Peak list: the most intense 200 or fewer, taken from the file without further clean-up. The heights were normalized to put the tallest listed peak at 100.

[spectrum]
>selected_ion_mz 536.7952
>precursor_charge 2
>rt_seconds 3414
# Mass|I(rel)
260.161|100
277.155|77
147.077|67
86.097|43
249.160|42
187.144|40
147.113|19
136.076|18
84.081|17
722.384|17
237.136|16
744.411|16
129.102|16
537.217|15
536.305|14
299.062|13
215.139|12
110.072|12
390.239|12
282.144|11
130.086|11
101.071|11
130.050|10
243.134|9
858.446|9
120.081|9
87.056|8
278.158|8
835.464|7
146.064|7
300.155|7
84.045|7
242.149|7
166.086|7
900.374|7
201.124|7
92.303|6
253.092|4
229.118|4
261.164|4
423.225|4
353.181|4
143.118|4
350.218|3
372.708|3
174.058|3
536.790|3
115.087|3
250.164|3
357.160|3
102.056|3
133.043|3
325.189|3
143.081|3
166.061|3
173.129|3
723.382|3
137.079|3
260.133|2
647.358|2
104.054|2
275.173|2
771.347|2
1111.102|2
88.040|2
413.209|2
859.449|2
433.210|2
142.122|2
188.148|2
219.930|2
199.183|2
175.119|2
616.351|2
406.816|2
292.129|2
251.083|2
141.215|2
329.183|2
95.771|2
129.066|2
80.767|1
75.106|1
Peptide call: TLNPQMLQK (high)
Modifications: none
Formula: C46H81N13O14S
Theoretical neutral mass: 1071.5747 Da
Precursor error: +1.1 ppm
Matched intensity: 28%
Backbone bonds with an ion: 5 of 8
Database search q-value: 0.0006
Protein: Protein SDA1 homolog (Sdad1, Q80UZ2)
Protein's organism: Mus musculus
Residues whose order the peaks leave open: T1-L2, Q5-L7
Assignments: imm. Q-NH3 = 84.045 | imm. K-NH3 = 84.081 | imm. L/I = 86.097 | imm. N = 87.056 | imm. Q = 101.071 | imm. M = 104.054 | y1-H2O = 129.102 | y1-NH3 = 130.086 | y1 = 147.113 | a2 = 187.144 | a2 13C = 188.148 | b2 = 215.139 | y2 = 275.173 | int LNP = 325.189 | b3 = 329.183 | int PQM = 357.160 | y6 2+ = 372.708 | y5 = 647.358 | y6 = 744.411 | y7 = 858.446 | y7 13C = 859.449

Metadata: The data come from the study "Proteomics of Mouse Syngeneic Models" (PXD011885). Organism: Mus musculus. Lysis in 100 mM sodium carbonate; 20,000 g pellet as membrane fraction solubilised in RIPA; FASP digestion with trypsin/LysC; nano-LC C18 EASY-Spray column on Q Exactive, label-free (LFQ). Recorded for this sample: strain: EMT6; tumor type: breast cancer; extract: membrane-enriched fraction. Proteins were cut into peptides with trypsin. Precursors were fragmented using HCD; instrument: Q Exactive.